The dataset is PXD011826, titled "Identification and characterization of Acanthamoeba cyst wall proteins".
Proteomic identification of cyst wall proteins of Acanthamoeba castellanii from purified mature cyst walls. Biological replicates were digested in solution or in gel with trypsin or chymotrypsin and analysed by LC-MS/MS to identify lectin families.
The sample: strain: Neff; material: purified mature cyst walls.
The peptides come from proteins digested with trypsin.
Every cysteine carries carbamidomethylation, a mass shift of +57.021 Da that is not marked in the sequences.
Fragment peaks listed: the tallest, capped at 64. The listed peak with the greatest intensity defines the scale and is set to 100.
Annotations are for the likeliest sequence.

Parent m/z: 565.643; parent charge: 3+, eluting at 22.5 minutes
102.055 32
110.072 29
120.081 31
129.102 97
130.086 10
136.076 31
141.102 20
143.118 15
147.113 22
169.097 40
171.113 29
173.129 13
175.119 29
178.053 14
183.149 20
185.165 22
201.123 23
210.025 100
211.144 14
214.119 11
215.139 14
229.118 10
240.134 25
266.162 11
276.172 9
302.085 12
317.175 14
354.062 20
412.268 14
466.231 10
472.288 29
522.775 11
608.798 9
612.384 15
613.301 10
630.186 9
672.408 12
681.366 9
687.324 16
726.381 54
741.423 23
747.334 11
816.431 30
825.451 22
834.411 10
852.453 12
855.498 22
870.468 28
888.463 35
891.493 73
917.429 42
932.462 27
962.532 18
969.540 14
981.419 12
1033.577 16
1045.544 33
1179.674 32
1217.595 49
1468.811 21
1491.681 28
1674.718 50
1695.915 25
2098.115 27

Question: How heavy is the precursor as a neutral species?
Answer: First m/z − 1.00728, then × 3: 1693.907 Da.

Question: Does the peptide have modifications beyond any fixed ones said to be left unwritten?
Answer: Yes. On the peptide: cyclisation to pyroglutamate on the N-terminus.

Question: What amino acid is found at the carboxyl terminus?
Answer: Residue: lysine (K).

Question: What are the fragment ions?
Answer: 147.113 [y1], 412.268 [y3], 612.384 [y5], 741.423 [y6], 870.468 [y7], 969.540 [y8], 1179.674 [y10], 613.301 [b5], 726.381 [b6], 825.451 [b7], 129.102 [y1-H2O], 130.086 [y1-NH3], 852.453 [y7-H2O], 102.055 [imm(E)], 110.072 [imm(H)], 120.081 [imm(F)]

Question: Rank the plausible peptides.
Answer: (-17.03)-QEFKPIVEETVHKK, 99%

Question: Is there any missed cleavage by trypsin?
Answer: 1 skipped, after K13.

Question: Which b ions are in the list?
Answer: b5, b6 and b7.

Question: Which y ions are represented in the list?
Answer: y1, y3, y5, y6, y7, y8 and y10.

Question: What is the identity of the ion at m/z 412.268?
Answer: The m/z 412.268 peak is y3, meaning the last 3 residues (HKK), charge 1+.